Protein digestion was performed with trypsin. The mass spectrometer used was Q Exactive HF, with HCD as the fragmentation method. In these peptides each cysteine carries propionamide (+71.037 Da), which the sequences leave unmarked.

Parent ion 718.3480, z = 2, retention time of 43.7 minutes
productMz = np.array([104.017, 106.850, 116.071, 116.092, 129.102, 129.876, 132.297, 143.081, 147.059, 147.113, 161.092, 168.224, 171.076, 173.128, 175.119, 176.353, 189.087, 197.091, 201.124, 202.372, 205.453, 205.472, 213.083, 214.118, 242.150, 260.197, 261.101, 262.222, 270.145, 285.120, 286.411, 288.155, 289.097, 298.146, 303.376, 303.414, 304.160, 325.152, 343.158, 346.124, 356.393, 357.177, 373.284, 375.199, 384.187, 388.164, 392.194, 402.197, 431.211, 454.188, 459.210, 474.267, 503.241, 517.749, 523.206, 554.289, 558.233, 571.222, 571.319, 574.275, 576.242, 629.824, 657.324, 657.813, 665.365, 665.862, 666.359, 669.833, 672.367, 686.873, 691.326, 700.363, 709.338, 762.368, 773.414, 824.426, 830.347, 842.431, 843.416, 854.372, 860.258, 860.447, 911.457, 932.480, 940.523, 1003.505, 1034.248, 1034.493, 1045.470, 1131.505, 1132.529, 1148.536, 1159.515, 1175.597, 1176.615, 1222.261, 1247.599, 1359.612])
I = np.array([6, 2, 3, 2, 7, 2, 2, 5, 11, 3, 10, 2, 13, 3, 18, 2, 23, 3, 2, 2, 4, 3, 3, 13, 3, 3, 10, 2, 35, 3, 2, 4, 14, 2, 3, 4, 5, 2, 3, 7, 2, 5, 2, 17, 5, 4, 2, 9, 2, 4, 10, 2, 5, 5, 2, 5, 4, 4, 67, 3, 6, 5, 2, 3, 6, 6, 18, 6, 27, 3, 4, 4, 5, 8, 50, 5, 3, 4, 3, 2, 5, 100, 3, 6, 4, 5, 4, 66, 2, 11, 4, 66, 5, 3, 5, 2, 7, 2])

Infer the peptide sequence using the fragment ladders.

From precursor m/z 718.3480 and charge 2+, the neutral mass comes to 1434.681 Da.

The y ions, taken from the C-terminus, build up from water plus a proton (19.018):
y1 175.119: +156.101 = R
y2 304.160: +129.041 = E
y3 375.199: +71.039 = A
y4 474.267: +99.068 = V
y5 571.319: +97.052 = P
y6 672.367: +101.048 = T
y7 773.414: +101.047 = T
y8 860.447: +87.033 = S
y9 1034.493: +174.046 = C(+71.04)
y10 1148.536: +114.043 = N
y11 1247.599: +99.063 = V
From the last y ion up to MH+: 188.09 = a gap (could be S + T, in either order)

b ladder, starting at 1.007 for a proton, read from the N-terminus:
b2 189.087: +188.080 = a gap (could be G + M, or S + T, in either order)
b3 288.155: +99.068 = V
b4 402.197: +114.042 = N
b5 576.242: +174.045 = C(+71.04)
b 1132.529: +556.287 = an unresolved gap
Between the last b ion and the whole peptide (MH+ - H2O): 285.15 = a gap (could be E + R, or V + W, in either order)

Putting the steps together: [gap 188.080]VNCSTTPVAER. This is not a full sequence.

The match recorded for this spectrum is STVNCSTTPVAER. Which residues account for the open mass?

ST weighs 188.080, for the gap of 188.080.
Total: 1434.677 Da calculated, 1434.681 Da from the precursor.

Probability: 0.99
Fragment annotation: 161.092 is a(2), 171.076 is b(2)-18, 173.128 is TV-28 internal, 175.119 is y(1), 189.087 is b(2), 201.124 is TV internal, 214.118 is VN internal, 261.101 is NC-28 internal, 270.145 is b(3)-18, 288.155 is b(3), 289.097 is NC internal, 304.160 is y(2), 375.199 is y(3), 384.187 is b(4)-18, 388.164 is VNC internal, 402.197 is b(4), 474.267 is y(4), 517.749 is y(9)^2, 554.289 is y(5)-17, 558.233 is b(5)-18, 571.319 is y(5), 576.242 is b(5), 672.367 is y(6), 709.338 is prec-18^2, 773.414 is y(7), 842.431 is y(8)-18, 843.416 is y(8)-17, 860.447 is y(8), 1034.493 is y(9), 1131.505 is y(10)-17, 1132.529 is b(11), 1148.536 is y(10), 1247.599 is y(11)